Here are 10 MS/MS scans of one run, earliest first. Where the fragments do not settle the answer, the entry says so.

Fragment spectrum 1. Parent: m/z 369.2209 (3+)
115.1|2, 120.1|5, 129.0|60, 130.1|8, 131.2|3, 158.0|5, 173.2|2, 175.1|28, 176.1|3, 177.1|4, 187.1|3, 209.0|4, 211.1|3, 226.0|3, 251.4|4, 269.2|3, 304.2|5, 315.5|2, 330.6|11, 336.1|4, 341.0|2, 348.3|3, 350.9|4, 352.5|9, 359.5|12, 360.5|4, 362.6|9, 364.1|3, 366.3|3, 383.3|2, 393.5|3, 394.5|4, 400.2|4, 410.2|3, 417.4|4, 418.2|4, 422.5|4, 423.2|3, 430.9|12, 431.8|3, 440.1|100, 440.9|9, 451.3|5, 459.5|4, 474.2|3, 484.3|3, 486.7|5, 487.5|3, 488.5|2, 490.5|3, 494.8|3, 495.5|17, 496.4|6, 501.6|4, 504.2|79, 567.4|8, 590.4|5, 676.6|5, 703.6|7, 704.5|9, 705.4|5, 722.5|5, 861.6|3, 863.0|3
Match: VKGTLRFER (85%)
Elemental formula: C49H84N16O13
Intensity explained: 43%
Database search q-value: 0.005
Order not fixed by the main ion series: G3-R6, F7-E8
Peak annotations: y7 2+ = 440.1, y8 2+ = 504.2, y1 = 175.1, y7-H2O 2+ = 430.9, y8-H2O 3+ or y8-NH3 3+ = 330.6, Imm-F = 120.1, y3 = 451.3

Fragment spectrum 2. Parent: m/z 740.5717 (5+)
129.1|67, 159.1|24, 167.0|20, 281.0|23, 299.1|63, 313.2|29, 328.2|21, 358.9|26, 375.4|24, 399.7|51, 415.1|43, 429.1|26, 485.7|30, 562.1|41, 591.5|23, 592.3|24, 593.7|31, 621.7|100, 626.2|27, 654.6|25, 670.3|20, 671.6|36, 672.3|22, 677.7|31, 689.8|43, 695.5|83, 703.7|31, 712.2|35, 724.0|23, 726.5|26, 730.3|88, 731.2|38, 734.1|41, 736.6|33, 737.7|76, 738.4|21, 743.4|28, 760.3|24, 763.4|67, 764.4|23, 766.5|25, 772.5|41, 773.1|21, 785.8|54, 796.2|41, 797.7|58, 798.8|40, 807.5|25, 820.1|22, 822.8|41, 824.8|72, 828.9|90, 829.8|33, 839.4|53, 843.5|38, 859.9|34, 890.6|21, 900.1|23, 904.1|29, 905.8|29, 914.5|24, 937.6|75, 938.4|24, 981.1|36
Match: unidentified

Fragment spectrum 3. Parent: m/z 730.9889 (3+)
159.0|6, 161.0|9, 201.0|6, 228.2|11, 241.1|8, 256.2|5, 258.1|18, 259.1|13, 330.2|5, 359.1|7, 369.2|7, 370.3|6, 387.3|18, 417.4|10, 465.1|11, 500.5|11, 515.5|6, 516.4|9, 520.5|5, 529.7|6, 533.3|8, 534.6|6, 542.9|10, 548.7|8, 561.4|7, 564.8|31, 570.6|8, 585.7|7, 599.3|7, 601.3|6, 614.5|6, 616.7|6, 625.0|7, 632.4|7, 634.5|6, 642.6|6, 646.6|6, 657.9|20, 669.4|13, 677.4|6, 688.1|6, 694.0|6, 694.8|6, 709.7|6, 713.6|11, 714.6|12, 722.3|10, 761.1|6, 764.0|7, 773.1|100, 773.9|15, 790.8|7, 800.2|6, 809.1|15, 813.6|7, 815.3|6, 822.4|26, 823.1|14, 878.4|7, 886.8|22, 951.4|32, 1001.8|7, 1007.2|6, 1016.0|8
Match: unknown

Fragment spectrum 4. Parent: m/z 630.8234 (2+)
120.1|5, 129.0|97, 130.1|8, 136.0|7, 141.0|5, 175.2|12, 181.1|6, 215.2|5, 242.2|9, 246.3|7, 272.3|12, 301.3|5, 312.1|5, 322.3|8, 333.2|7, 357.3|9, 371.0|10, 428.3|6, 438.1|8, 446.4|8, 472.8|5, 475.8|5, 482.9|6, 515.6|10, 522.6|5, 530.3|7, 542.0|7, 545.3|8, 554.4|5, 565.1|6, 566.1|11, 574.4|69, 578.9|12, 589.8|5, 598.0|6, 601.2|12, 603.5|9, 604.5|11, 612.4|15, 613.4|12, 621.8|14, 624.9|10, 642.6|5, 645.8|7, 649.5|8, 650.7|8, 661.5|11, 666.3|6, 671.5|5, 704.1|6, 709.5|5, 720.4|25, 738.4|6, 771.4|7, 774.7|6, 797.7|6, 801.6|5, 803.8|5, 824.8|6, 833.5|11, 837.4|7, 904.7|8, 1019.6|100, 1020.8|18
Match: unidentified

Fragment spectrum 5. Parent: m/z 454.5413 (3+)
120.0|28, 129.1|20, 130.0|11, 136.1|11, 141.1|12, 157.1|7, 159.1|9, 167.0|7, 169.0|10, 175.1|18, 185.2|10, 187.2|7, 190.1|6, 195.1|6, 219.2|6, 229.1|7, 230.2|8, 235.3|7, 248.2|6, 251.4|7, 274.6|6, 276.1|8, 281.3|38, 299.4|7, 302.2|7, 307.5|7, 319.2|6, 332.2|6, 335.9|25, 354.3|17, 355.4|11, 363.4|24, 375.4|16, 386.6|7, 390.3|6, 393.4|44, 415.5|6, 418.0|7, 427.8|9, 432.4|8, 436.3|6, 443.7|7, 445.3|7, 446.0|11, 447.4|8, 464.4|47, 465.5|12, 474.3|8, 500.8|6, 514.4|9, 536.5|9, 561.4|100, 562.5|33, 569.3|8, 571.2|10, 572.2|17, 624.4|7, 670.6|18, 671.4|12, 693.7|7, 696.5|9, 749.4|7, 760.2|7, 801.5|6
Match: VGHC[+57.0215]TDMPAAFR (85%)
Elemental formula: C57H88N18O17S2
Intensity explained: 48%
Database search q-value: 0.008
Order not fixed by the main ion series: V1-D6, A10-F11
Peak annotations: y5 = 561.4, y4 = 464.4, y3 = 393.4, y5 2+ = 281.3, y5 13C = 562.5, Imm-F = 120.0, b6 2+ = 335.9, a2 = 129.1, y1 = 175.1, b6 = 670.6, y4 13C = 465.5, y4-NH3 = 447.4, b7 = 801.5, b4-H2O = 436.3

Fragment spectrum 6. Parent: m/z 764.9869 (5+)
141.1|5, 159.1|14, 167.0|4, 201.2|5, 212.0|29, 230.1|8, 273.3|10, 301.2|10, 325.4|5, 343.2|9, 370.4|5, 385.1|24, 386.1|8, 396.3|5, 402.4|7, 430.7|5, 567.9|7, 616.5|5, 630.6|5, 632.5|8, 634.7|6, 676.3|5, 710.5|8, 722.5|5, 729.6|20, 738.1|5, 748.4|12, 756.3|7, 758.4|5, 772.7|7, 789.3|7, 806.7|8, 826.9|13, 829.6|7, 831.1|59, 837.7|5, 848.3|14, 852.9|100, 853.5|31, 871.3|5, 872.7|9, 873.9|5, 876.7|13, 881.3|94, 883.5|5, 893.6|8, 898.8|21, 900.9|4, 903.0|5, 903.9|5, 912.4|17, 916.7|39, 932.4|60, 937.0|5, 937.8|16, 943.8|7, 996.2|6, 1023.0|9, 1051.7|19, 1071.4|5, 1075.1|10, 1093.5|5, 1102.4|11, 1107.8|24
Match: unidentified

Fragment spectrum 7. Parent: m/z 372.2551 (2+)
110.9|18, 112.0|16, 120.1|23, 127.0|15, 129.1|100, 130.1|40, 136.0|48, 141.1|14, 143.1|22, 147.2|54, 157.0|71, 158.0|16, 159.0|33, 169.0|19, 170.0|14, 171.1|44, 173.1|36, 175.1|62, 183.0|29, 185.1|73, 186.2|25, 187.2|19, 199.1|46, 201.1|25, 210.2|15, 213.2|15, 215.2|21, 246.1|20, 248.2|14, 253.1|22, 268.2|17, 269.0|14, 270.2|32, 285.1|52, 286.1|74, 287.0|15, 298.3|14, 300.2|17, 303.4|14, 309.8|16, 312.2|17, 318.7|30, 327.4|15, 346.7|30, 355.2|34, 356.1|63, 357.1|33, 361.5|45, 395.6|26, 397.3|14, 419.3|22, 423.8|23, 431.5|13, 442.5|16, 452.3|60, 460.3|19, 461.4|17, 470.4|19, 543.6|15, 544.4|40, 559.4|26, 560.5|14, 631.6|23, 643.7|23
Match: LAVVLTK (80%)
Peak annotations: y1-H2O = 129.1, b2 = 185.1, a2 = 157.0, y1 = 147.2, y3 = 361.5, y5 = 559.4, y4 = 460.3, y2 = 248.2

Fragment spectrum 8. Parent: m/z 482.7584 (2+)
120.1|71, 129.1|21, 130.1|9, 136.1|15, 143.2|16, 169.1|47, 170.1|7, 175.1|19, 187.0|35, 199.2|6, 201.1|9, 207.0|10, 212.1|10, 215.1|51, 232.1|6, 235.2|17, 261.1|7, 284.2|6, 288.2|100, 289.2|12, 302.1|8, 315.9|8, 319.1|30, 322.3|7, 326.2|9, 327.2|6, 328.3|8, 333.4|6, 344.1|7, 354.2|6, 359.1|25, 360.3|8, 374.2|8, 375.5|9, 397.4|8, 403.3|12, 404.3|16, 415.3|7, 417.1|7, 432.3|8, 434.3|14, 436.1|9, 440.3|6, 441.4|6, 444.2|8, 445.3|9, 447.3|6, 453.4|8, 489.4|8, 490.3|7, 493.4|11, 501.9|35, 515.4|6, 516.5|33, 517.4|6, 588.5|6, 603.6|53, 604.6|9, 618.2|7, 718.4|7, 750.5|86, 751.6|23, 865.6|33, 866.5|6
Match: VDFSLDLR (99%)
Elemental formula: C43H69N11O14
Intensity explained: 50%
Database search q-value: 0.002
Order not fixed by the main ion series: none
Peak annotations: y2 = 288.2, y6 = 750.5, Imm-F = 120.1, y5 = 603.6, b2 = 215.1, a2 = 187.0, y4 = 516.5, y7 = 865.6, y6 13C = 751.6, y1 = 175.1, y3 = 403.3, y5 13C = 604.6, b3-H2O = 344.1, y7 13C = 866.5, y4 13C = 517.4

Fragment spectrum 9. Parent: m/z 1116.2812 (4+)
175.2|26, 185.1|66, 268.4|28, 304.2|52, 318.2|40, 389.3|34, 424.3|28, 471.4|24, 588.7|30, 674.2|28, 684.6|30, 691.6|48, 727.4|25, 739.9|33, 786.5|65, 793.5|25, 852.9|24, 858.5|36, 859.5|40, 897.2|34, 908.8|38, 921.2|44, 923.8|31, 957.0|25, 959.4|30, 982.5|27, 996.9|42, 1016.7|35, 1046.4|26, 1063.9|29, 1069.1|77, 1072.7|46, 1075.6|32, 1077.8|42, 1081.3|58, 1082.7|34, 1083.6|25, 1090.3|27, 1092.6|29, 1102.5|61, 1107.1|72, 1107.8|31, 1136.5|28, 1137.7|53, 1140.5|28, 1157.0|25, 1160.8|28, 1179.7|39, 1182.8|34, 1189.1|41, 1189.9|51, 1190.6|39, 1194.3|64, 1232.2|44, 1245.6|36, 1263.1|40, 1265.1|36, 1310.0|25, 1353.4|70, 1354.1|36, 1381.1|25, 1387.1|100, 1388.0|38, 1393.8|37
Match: no peptide assigned

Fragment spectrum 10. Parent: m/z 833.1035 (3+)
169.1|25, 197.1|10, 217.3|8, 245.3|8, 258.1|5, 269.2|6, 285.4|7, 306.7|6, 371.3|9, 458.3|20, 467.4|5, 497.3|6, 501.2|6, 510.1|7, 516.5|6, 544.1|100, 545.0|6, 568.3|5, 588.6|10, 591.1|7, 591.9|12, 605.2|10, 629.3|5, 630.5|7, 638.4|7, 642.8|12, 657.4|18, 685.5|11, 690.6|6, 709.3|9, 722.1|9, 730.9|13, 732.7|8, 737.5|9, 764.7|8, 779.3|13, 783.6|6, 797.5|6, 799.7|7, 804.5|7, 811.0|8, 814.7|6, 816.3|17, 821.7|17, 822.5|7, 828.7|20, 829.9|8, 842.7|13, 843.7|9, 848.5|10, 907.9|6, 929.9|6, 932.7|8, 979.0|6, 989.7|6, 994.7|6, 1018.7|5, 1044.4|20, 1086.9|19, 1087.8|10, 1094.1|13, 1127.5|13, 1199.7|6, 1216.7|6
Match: none found

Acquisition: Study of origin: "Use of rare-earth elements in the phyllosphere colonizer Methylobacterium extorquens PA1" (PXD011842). Material from Methylorubrum extorquens PA1 was analysed. Sample details: strain: PA1; material: bacterial cells. Cleavage enzyme: trypsin. The spectra come from Orbitrap Fusion, and fragmentation was by HCD. Fragment masses are of low resolution, good to about 0.5 m/z.